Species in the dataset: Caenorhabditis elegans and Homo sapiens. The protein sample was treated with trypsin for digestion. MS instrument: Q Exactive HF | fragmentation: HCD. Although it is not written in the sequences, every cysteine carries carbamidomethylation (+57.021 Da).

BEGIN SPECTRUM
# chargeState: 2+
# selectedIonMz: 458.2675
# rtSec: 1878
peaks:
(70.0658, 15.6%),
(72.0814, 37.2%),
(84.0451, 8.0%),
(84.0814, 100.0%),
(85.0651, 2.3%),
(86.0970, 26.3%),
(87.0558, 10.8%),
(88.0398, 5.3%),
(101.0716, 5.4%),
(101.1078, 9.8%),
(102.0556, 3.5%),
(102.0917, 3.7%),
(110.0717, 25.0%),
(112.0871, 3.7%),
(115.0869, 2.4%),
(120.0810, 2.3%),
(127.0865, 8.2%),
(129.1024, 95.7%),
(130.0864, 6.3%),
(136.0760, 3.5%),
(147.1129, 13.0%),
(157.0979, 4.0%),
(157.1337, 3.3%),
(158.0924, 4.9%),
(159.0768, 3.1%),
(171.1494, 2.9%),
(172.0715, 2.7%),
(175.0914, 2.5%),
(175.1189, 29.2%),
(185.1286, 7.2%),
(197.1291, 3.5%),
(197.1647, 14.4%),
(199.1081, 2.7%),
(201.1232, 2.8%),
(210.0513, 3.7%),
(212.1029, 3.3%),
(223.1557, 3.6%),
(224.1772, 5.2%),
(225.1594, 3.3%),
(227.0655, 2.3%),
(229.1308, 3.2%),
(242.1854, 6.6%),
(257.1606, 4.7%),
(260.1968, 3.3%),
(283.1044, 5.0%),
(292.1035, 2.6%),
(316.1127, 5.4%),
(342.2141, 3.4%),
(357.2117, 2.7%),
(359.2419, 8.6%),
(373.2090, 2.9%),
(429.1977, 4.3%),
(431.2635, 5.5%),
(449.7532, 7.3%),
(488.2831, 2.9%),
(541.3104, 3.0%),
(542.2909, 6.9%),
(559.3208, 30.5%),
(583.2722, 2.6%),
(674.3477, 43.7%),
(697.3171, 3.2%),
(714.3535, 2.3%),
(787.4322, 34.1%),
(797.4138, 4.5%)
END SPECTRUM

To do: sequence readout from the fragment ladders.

The 2+ precursor ion, m/z 458.2675, has neutral mass 914.520 Da.

We read the y series from the C-terminus, starting from water plus a proton (19.018):
y1 175.1189: +156.1011 = R
y3 359.2419: +184.1230 = tentatively A + L/I, order unknown
y4 488.2831: +129.0412 = E
y5 559.3208: +71.0377 = A
y6 674.3477: +115.0269 = D
y7 787.4322: +113.0845 = L/I
Delta mass, final y ion to intact peptide (MH+): 128.10 = K

b series, N-terminal residue first, counted from a proton (1.007):
b2 242.1854: +241.1781 = tentatively K + L/I, order unknown
b3 357.2117: +115.0263 = D

From these steps alone: KLDAE[gap 184.1230]R. L stands for leucine or isoleucine, which have the same mass.

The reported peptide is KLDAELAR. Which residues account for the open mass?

LA accounts for the 184.1230 gap (calc. 184.121).
Total: 914.519 Da calculated, 914.520 Da from the precursor.

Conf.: near certain
Labelled peaks: 175.12 is y1 | 359.24 is y3 | 488.28 is y4 | 559.32 is y5 | 674.35 is y6 | 787.43 is y7 | 242.19 is b2 | 357.21 is b3 | 158.09 is y1-NH3 | 229.13 is y2-NH3 | 342.21 is y3-NH3 | 541.31 is y5-H2O | 542.29 is y5-NH3 | 224.18 is b2-H2O | 225.16 is b2-NH3 | 101.11 is a1 | 449.75 is prec-NH3²⁺ | 316.11 is int DAE | 429.20 is int LDAE | 84.05 is imm E-H2O | 84.08 is imm K-NH3 | 86.10 is imm L/I | 88.04 is imm D | 102.06 is imm E | 112.09 is imm R-NH3